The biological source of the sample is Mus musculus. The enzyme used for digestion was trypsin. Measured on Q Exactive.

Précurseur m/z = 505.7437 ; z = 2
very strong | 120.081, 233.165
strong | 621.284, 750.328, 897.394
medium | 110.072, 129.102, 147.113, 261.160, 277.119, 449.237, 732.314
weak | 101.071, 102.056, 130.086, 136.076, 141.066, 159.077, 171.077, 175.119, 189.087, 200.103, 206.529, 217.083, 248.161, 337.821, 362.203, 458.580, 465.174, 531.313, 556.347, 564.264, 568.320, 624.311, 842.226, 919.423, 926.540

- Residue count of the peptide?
  9 residues in total.

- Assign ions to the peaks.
  147.11 (y1) | 248.16 (y2) | 362.20 (y3) | 449.24 (y4) | 564.26 (y5) | 621.28 (y6) | 750.33 (y7) | 897.39 (y8) | 261.16 (b2) | 129.10 (y1-H2O) | 130.09 (y1-NH3) | 732.31 (y7-H2O) | 233.17 (a2) | 277.12 (internal-FE) | 102.06 (E immonium) | 120.08 (F immonium)

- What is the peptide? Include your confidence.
  * IFEGN(deam)SNTK [0.99]

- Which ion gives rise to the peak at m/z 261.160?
  At m/z 261.160 the ion is b2, which denotes the first 2 residues (IF), charge 1+.

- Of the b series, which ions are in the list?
  b2.

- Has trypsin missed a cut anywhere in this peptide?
  There are none.